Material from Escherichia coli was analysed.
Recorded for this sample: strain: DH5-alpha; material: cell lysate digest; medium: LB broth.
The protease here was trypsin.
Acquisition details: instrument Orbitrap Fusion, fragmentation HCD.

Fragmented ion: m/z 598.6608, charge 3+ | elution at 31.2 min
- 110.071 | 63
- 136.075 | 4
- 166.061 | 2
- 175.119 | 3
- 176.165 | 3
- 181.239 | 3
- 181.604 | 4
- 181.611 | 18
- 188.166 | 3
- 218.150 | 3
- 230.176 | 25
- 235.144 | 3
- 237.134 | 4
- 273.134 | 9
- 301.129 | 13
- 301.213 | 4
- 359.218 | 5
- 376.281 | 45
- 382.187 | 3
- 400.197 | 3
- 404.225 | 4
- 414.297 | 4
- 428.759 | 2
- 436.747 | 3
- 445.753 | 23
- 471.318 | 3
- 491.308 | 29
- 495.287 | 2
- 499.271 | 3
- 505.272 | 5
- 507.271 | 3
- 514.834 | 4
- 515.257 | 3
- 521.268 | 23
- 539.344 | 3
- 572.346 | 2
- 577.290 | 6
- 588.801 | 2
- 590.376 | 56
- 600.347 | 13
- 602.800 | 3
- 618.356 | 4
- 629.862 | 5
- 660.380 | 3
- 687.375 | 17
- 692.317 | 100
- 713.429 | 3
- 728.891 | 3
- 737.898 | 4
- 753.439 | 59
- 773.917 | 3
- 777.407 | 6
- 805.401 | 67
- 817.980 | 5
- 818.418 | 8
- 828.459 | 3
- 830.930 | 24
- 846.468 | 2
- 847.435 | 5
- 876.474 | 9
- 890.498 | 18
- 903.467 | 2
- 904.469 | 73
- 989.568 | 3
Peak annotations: 376.281: y1 +K(tmt); 491.308: y2 +D; 590.376: y3 +V; 753.439: y4 +Y; 890.498: y5 +H; 445.753: y5(2+); 989.568: y6 +V; 495.287: y6(2+); 359.218: b1 +(tmt)-E; 577.290: b3 +SM; 692.317: b4 +D; 805.401: b5 +I; 904.469: b6 +V; 521.268: b7(2+) +H; 602.800: b8(2+) +Y; 436.747: y5-H2O(2+); 777.407: a5; 876.474: a6; 237.134: internal-VH; 273.134: internal-HY-CO; 301.129: internal-HY; 400.197: internal-VHY; 499.271: internal-VHYV; 110.071: imm. H; 136.075: imm. Y
Leading candidate: (tmt)-ESMDIVHYVDK(tmt) (0.99)
Modified residues: a TMT 6/10/11-plex tag on the N-terminus and a TMT 6/10/11-plex tag on K11
Formula: C74[13C]8H130N16[15N]2O24S
Precursor error: +9.5 ppm
Cleavages seen: 9 of 10
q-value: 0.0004
Precursor neutral mass: 1792.961 Da
Peptide ends: one end was not made by the enzyme